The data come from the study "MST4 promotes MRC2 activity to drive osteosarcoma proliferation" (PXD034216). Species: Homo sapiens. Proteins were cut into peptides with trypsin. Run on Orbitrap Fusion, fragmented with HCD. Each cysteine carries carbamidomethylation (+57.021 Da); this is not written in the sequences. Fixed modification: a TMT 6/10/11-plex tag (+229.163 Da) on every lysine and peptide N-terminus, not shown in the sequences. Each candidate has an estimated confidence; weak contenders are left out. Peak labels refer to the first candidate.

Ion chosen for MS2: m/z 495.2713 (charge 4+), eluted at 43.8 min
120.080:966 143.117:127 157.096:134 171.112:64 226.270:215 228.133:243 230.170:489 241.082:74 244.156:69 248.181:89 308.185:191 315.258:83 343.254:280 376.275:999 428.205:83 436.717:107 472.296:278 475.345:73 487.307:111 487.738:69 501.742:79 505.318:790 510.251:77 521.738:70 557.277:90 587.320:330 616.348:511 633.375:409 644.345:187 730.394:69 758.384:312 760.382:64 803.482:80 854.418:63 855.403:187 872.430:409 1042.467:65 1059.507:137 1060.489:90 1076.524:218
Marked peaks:
m/z 120.080: Imm-F
m/z 143.117: internal VA-CO
m/z 157.096: internal GV
m/z 171.112: internal VA
m/z 228.133: internal VQ
m/z 230.170: tag ion
m/z 244.156: y2-H2O++
m/z 308.185: y3-H2O++
m/z 315.258: a1+
m/z 343.254: b1+
m/z 376.275: y1+
m/z 472.296: b2+
m/z 487.307: y2-H2O+
m/z 505.318: y2+
m/z 587.320: b3+
m/z 616.348: y3-NH3+
m/z 633.375: y3+
m/z 644.345: b4+
m/z 730.394: a5+
m/z 758.384: b5+
m/z 803.482: y5+
m/z 854.418: b6-H2O+
m/z 855.403: b6-NH3+
m/z 872.430: b6+
m/z 1076.524: b8+
Leading candidate: IEDGNNFGVAVQEK
Confidence: 99%
PTMs: only the fixed ones; Chemical formula: C81[13C]8H142N20[15N]2O28; Theoretical neutral mass: 1977.0573 Da; Precursor error: -0.6 ppm; Backbone bonds with an ion: 11 of 13; Organism: Homo sapiens; Residues the ladder does not order: F7-G8, A10-V11